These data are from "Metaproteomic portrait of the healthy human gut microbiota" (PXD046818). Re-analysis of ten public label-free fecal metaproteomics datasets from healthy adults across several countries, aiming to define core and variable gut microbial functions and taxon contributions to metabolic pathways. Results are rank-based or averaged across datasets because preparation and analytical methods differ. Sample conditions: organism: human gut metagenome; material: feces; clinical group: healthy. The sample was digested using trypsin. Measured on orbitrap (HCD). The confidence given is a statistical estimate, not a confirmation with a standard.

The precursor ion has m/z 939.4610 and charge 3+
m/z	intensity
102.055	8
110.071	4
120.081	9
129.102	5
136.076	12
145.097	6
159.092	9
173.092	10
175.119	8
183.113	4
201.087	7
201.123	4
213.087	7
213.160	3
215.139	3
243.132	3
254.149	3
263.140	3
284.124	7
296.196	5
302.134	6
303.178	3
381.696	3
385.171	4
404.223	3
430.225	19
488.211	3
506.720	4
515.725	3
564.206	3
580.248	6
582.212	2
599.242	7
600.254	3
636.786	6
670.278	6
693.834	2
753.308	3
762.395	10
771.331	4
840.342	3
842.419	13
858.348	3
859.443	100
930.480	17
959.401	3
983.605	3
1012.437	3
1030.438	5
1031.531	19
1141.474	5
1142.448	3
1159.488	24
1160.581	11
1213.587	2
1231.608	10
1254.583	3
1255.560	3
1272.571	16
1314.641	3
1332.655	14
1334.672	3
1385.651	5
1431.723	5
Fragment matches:
  102.055 Imm-E
  120.081 Imm-F
  145.097 a2
  173.092 b2
  175.119 y1
  183.113 internal VT-H2O
  201.087 internal AE
  201.123 internal VT
  213.160 internal LV
  215.139 internal EL-CO
  243.132 internal EL
  284.124 internal Q(-nh3)AT
  302.134 internal TAE
  303.178 y2
  381.696 y6^2+
  404.223 y3
  430.225 y7^2+
  488.211 b6
  582.212 b7-NH3
  599.242 b7
  670.278 b8
  762.395 y6
  771.331 b9
  840.342 b10-H2O
  842.419 y7-NH3
  859.443 y7
  930.480 y8
  959.401 b11
  1012.437 b12-H2O
  1030.438 b12
  1031.531 y9
  1141.474 b13-H2O
  1159.488 b13
  1160.581 y10
  1213.587 y11-H2O
  1231.608 y11
  1272.571 b14
  1314.641 y12-H2O
  1332.655 y12
  1385.651 b15
  1431.723 y13
Suggested sequence: ATNGSGQ(-nh3)ATSTAELLVTAETAPPNFTQR
Est. probability: 0.60
Other contenders: ATN(-nh3)GSGQATSTAELLVTAETAPPNFTQR (0.10)
Same sequence; the site is what is uncertain.
Observed mass: 2815.361 Da